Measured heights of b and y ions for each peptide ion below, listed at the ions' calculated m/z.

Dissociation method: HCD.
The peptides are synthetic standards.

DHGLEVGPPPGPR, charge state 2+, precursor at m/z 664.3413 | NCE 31
175.119 = 1 y1+
253.093 = 100 b2+
272.172 = 1 y2+
310.115 = 48 b3+
423.199 = 29 b4+
426.246 = 6 y4+
523.299 = 8 y5+
552.241 = 38 b5+
606.828 = 30 y12++
620.352 = 47 y6+
651.310 = 30 b6+
677.373 = 89 y7+
708.331 = 16 b7+
776.441 = 55 y8+
805.384 = 1 b8+
905.484 = 57 y9+
1018.568 = 21 y10+
1075.589 = 94 y11+

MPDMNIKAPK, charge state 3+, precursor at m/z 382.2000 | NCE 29
147.113 = 36 y1+
244.166 = 100 y2+
315.203 = 49 y3+
335.716 = 5 y6++
344.127 = 18 b3+
401.236 = 16 y7++
443.298 = 27 y4+
458.750 = 22 y8++
507.276 = 61 y9++
556.382 = 16 y5+
670.425 = 34 y6+
801.465 = 32 y7+
916.492 = 49 y8+

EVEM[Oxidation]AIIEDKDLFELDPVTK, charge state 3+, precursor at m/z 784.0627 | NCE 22
147.113 = 4 y1+
229.118 = 14 b2+
248.160 = 6 y2+
358.161 = 6 b3+
401.221 = 4 y7++
444.282 = 32 y4+
474.755 = 31 y8++
505.196 = 3 b4+
531.297 = 4 y9++
559.309 = 26 y5+
576.233 = 9 b5+
587.787 = 1 b10++
588.811 = 1 y10++
645.300 = 15 b11++
652.858 = 5 y11++
672.393 = 44 y6+
689.317 = 17 b6+
701.842 = 16 b12++
710.372 = 16 y12++
774.893 = 51 y13++
775.376 = 49 b13++
801.435 = 60 y7+
831.435 = 100 y14++
839.898 = 14 b14++
887.977 = 44 y15++
896.440 = 7 b15++
923.496 = 32 y16++
931.444 = 3 b8+
948.504 = 52 y8+
953.953 = 7 b16++
997.014 = 18 y17++
1046.471 = 2 b9+
1061.535 = 40 y18++
1102.538 = 1 b19++
1174.566 = 1 b10+
1176.615 = 3 y10+
1289.593 = 5 b11+
1402.677 = 6 b12+
1549.745 = 1 b13+